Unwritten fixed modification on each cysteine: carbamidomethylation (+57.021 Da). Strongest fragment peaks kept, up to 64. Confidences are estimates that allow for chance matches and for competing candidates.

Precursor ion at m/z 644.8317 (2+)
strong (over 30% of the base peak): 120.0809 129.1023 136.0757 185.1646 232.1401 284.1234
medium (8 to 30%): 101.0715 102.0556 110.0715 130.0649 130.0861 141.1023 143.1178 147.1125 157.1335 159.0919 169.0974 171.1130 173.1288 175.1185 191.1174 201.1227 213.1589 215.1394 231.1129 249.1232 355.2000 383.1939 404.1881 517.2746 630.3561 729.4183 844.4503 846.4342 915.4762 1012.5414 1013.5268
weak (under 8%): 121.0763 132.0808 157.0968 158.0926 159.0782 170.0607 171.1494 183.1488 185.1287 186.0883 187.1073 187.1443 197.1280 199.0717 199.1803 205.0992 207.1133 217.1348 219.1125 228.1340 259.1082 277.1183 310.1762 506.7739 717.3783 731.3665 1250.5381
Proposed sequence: EFPADVILGDGR
Chance of being right: 0.99
Theoretical neutral mass: 1287.6459 Da
Error: +2.3 ppm
Measured neutral mass: 1287.649 Da
Order not fixed by the main ion series: E1-F2, P3-A4, G9-D10
Ion assignments: a1 at 102.0556, F immonium at 120.0809, y1-NH3 at 158.0926, y1 at 175.1185, y2 at 232.1401, a2 at 249.1232, b2-H2O at 259.1082, b2 at 277.1183, internal PAD at 284.1234, internal PADV at 383.1939, y4 at 404.1881, y10²⁺ at 506.7739, y5 at 517.2746, y6 at 630.3561, y7 at 729.4183, y8 at 844.4503, y10 at 1012.5414

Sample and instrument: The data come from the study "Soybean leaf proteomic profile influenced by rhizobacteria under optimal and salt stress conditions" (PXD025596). Taxonomy: Glycine max. Experimental condition: material: leaf; setting: growth chamber, vermiculite; time: 28 days after planting. Enzymatic digestion was performed using trypsin. For these measurements the instrument was Q Exactive HF.